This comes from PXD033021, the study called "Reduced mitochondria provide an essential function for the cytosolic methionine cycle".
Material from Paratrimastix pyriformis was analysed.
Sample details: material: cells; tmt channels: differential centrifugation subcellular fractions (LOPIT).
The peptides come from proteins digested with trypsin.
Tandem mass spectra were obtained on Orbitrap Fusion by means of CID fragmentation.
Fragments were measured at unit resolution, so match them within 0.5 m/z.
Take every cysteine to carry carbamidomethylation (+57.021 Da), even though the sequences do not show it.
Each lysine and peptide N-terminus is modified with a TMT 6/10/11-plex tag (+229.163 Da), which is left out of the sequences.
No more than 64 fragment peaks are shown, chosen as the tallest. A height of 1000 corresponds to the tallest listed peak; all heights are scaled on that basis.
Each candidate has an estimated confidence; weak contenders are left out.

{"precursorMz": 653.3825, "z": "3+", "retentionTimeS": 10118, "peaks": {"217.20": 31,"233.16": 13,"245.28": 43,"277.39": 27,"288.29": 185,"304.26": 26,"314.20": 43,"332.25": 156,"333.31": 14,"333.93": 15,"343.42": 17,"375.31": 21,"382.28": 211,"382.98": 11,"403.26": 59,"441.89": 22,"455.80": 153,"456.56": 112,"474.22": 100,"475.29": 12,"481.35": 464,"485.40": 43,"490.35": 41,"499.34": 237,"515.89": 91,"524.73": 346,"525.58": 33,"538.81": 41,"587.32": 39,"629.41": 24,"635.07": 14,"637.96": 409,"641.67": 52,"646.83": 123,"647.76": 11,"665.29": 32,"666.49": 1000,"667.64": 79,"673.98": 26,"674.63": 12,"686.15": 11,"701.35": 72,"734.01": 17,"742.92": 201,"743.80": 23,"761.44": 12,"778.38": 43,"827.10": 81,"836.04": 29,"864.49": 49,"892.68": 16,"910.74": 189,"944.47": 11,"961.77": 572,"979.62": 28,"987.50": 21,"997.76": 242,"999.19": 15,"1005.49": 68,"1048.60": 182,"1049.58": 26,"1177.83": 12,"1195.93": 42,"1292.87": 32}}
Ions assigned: y2 (288.29), y3 (403.26), y4 (474.22), y5 (587.32), y6 (701.35), y7 (864.49), y8 (961.77), y8++ (481.35), y9 (1048.60), y9++ (524.73), y11 (1292.87), y11++ (646.83), b4 (666.49), b5++ (382.28), b6 (910.74), b6++ (455.80), b7 (997.76), b7++ (499.34), b9++ (629.41), b13++ (836.04), y9-H2O++ (515.89), y11-H2O++ (637.96), b7-H2O (979.62), b7-H2O++ (490.35), b13-H2O++ (827.10), b11++ or y13-H2O++ (742.92), y4 M+1 (475.29), b4 M+1 (667.64), y9 M+1 (1049.58)
Peptide: IIPLPFSPYNLADLR
Chance of being right: 0.99
Mods: only the fixed ones
Matched intensity: 83%
Bond coverage: 10 of 14
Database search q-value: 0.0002
Source protein: Ribosomal protein L1 (PAPYR_10299, A0ABQ8UA40)
Position in protein: 50-64
Protein's organism: Paratrimastix pyriformis
Precursor neutral mass: 1957.126 Da